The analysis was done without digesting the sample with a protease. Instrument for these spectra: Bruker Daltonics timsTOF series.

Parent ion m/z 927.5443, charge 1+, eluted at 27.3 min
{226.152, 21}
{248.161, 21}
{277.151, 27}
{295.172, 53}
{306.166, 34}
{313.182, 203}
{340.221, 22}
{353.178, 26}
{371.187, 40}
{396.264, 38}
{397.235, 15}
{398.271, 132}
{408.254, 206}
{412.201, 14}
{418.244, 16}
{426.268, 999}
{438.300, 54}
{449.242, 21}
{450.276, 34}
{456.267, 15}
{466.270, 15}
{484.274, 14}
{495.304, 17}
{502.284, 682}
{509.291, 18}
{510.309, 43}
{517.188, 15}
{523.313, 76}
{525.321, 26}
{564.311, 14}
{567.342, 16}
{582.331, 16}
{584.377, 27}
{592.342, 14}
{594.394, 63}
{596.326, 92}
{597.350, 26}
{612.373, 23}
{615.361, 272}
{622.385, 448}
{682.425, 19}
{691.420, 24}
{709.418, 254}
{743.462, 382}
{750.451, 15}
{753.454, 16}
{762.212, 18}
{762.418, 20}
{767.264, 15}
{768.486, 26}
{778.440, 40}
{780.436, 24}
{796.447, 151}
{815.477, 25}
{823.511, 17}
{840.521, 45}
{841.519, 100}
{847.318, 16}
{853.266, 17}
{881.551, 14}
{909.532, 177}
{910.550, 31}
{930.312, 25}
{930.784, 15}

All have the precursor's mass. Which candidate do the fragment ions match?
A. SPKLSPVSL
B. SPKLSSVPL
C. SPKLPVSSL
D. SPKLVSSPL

SPKLPVSSL, listed as C. The b and y ion matches total 8 for A, 7 for B, 11 for C and 9 for D.

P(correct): 0.99
Interpreted peaks:
- b4+, 426.268
- y5+, 502.284
- b6+, 622.385
- y7+, 743.462
- y6+, 615.361
- b7+, 709.418
- b4-H2O+, 408.254
- b3+, 313.182
- prec-H2O+, 909.532
- b8+, 796.447
- a4+, 398.271
- b5+, 523.313
- a6+, 594.394
- internal KLPV, 438.300
- y8+, 840.521
- b8-H2O+, 778.440
- internal PVSS, 371.187
- y3+, 306.166
- prec-H2O+ isotope, 910.550
- y6-H2O+, 597.350
- b7-H2O+, 691.420
- internal PK, 226.152
- internal LPVS, 397.235
- y5-H2O+, 484.274